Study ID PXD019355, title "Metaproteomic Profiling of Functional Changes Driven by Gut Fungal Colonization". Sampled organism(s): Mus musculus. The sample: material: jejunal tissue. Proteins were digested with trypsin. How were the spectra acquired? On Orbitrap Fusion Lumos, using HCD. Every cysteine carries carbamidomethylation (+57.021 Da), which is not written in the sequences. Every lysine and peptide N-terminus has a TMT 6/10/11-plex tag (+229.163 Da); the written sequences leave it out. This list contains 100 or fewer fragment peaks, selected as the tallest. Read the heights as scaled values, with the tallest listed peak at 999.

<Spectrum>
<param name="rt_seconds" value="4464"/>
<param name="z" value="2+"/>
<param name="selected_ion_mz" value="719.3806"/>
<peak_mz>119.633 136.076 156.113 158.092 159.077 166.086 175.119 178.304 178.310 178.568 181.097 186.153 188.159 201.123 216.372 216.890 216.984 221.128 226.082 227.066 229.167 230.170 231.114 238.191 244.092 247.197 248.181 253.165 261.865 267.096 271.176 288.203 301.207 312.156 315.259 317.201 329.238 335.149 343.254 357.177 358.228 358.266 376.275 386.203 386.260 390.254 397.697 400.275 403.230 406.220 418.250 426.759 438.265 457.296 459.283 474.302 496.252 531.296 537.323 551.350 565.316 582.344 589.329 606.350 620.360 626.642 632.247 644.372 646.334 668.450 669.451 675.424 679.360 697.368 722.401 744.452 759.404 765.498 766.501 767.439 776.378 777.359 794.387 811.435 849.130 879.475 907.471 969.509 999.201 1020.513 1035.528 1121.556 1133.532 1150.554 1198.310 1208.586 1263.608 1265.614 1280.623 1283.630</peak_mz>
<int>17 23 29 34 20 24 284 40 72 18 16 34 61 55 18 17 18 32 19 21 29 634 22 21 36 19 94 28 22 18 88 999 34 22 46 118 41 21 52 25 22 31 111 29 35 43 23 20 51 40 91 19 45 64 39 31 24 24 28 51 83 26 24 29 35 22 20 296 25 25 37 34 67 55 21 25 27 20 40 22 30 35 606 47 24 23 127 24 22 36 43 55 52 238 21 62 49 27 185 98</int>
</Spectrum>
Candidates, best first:
1) STFNDLQDLR (0.99)
Modifications: only the fixed ones | Precursor mass error: +0.3 ppm | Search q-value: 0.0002 | Neutral mass: 1436.747 Da
Peak identities: 288.203 [y2] | 230.170 [whole tag] | 794.387 [b5] | 644.372 [y5] | 175.119 [y1] | 1150.554 [b8] | 907.471 [b6] | 317.201 [b1] | 418.250 [b2] | 271.176 [y2-NH3] | 565.316 [b3] | 679.360 [b4] | 1121.556 [y9] | 1133.532 [b8-NH3] | 403.230 [y3] | 1035.528 [b7] | 390.254 [a2] | 1020.513 [y8] | 244.092 [int QD] | 777.359 [b5-NH3] | 158.092 [y1-NH3] | 776.378 [b5-H2O] | 386.203 [y3-NH3] | 537.323 [a3] | 759.404 [y6] | 357.177 [int DLQ] | 879.475 [a6]